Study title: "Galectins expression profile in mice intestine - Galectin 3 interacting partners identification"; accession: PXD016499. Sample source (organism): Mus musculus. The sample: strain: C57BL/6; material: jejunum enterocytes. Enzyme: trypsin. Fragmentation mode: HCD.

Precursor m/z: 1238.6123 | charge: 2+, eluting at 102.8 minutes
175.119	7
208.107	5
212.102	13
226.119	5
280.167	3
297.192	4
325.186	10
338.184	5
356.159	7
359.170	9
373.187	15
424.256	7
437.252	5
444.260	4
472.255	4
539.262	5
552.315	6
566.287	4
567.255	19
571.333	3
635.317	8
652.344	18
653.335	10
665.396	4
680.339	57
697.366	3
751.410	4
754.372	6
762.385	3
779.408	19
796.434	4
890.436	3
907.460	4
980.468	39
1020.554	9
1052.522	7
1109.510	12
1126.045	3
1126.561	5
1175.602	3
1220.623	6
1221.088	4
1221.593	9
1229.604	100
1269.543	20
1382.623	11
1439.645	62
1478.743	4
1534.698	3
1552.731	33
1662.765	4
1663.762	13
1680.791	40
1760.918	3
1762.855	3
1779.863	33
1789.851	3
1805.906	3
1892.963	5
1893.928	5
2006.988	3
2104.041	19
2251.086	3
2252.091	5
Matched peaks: 1229.604 precursor-H2O^2+, 1439.645 y12, 680.339 b6-NH3, 1680.791 y14, 980.468 y8, 1552.731 y13, 1779.863 y15, 1269.543 y10, 567.255 b5-NH3, 779.408 b7-NH3, 2104.041 y18, 373.187 b3, 1663.762 y14-NH3, 212.102 int. PN, 1109.510 y9, 1382.623 y11, 325.186 int. PNI, 1020.554 b9-NH3, 359.170 int. FPN, 635.317 y5-H2O, 175.119 y1, 1052.522 y18^2+, 424.256 int. PNIV, 356.159 b3-NH3, 552.315 int. PNIVQ, 754.372 y6, 2252.091 y19 isotope, 208.107 b2-H2O, 226.119 b2, 338.184 y2, 437.252 y3, 665.396 int. PNIVQL, 796.434 b7, 1478.743 b13-H2O, 907.460 b8-NH3, 566.287 y4, 1662.765 y14-H2O, 472.255 int. FPNI, 697.366 b6, 2251.086 y19, 2006.988 y17, 1805.906 b16-H2O, 890.436 y15^2+
ID: QPFPNIVQLGLC[Carbamidomethyl]EPETSEVYR
ID confidence: 99%
Modified residues: carbamidomethylation on C12
Elemental formula: C110H170N28O35S
Precursor error: -0.1 ppm
Intensity explained: 86%
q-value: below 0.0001
Taxon: Mus musculus
Neutral mass: 2475.210 Da
Order taken from the database: Q1-P2, N5-I6, P14-E15, T16-S17